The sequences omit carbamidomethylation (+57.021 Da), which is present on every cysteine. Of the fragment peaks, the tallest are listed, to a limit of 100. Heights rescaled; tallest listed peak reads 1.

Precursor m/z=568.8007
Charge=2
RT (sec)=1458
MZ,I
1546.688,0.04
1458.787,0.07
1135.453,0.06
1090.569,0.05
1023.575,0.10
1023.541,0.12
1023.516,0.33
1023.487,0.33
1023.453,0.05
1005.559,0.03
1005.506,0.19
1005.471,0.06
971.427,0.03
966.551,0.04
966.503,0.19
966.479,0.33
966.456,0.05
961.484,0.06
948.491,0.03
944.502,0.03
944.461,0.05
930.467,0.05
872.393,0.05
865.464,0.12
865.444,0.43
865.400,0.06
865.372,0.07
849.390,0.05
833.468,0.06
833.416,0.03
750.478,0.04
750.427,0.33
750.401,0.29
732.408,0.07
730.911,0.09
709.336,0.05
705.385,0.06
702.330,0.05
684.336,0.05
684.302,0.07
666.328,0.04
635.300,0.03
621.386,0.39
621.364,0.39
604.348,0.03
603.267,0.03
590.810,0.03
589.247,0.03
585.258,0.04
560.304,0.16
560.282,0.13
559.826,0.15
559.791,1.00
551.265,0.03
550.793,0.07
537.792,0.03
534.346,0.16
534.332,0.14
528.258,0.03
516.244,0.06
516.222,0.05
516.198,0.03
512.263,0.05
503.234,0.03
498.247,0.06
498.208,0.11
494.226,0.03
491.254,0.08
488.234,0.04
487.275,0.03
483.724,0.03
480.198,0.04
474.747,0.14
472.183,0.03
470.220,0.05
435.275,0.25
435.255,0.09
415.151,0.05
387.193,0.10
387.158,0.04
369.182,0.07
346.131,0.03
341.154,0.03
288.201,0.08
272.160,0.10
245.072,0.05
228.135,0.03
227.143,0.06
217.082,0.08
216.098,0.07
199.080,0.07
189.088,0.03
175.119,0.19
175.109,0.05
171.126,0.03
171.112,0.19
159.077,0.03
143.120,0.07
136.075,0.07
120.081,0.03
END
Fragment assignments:
y1 +R: 175.119
y2 +I: 288.201
y3 +F: 435.275
y4 +V: 534.346
y5 +S: 621.364
y6 +E: 750.427
y7 +D: 865.444
y8 +T: 966.479
y9 +G: 1023.516
y9++: 512.263
b2 +LG: 171.112
b3 +T: 272.160
b4 +D: 387.193
b5 +E: 516.222
b6 +S: 603.267
b7 +V: 702.330
b8 +F: 849.390
y5-NH3: 604.348
y6-H2O: 732.408
y8-H2O: 948.491
y8-H2O++: 474.747
y9-H2O: 1005.506
b4-H2O: 369.182
b6-H2O: 585.258
b9-H2O: 944.461
a2: 143.120
a5: 488.234
p-H2O++: 559.791
p-NH3++: 560.282
internal GT: 159.077
internal TD-CO: 189.088
internal TD: 217.082
imm. F: 120.081
Call: LGTDESVFIR (confident)
Modified residues: none
Chemical formula: C50H81N13O17
Theoretical neutral mass: 1135.5873 Da
Error: -0.4 ppm
Share of listed intensity explained: 52%
Bond coverage: 9 of 9
Protein's organism: Opisthorchis viverrini
Precursor neutral mass: 1135.587 Da

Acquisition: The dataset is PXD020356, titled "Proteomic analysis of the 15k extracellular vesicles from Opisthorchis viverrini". Sample from Opisthorchis viverrini. Experimental condition: material: extracellular vesicles pelleting at 15,000 g (microvesicles); extract: EV cargo (luminal) proteins. Digestion enzyme: trypsin. Instrument | TripleTOF 6600.